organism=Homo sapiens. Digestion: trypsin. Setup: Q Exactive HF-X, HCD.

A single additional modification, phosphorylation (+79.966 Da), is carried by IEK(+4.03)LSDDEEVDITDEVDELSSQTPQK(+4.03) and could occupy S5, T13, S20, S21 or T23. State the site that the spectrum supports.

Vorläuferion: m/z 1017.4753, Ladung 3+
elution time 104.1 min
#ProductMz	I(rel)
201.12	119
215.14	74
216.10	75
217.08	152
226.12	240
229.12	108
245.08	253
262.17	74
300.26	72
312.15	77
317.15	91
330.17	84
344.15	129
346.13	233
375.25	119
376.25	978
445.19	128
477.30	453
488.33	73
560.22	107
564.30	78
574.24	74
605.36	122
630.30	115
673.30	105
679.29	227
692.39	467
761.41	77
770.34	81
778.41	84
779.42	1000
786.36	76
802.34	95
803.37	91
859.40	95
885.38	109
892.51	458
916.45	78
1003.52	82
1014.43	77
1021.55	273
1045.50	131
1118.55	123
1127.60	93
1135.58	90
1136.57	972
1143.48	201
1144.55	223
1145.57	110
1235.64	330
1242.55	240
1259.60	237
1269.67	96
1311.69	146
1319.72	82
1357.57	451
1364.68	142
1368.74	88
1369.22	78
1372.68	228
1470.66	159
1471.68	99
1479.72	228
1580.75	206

The site is S5: IEK(+4.03)LS(+79.97)DDEEVDITDEVDELSSQTPQK(+4.03). The ions b11^2 at 679.29, b10 at 1242.55 and b11 at 1357.57 fit S5 and not T13. A fit to y7 at 779.42, y8 at 892.51 and y10 at 1136.57 is obtained with S5 and not with S20. Agreement with y6 at 692.39, y7 at 779.42 and y10 at 1136.57 is found for S5 but not for S21.

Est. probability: 99%
Annotated peaks: 201.12 internal LS, 215.14 a2, 216.10 internal SQ, 217.08 internal TD, 226.12 internal PQ, 229.12 internal EV, 245.08 internal DE, 262.17 y2-NH3, 312.15 internal DIT-H2O, 317.15 internal SQT, 330.17 internal DIT, 344.15 internal EVD, 346.13 internal TDE, 376.25 y3, 445.19 internal DITD, 477.30 y4, 488.33 b4, 605.36 y5, 630.30 b11-H3PO4^2, 679.29 b11^2, 692.39 y6, 761.41 y7-H2O, 779.42 y7, 786.36 b13^2, 859.40 b15-H3PO4^2, 885.38 b7, 892.51 y8, 916.45 b8-H3PO4, 1014.43 b8, 1021.55 y9, 1045.50 b9-H3PO4, 1136.57 y10, 1143.48 b9, 1235.64 y11, 1242.55 b10, 1259.60 b11-H3PO4, 1357.57 b11, 1364.68 y12, 1372.68 b12-H3PO4, 1470.66 b12, 1479.72 y13, 1580.75 y14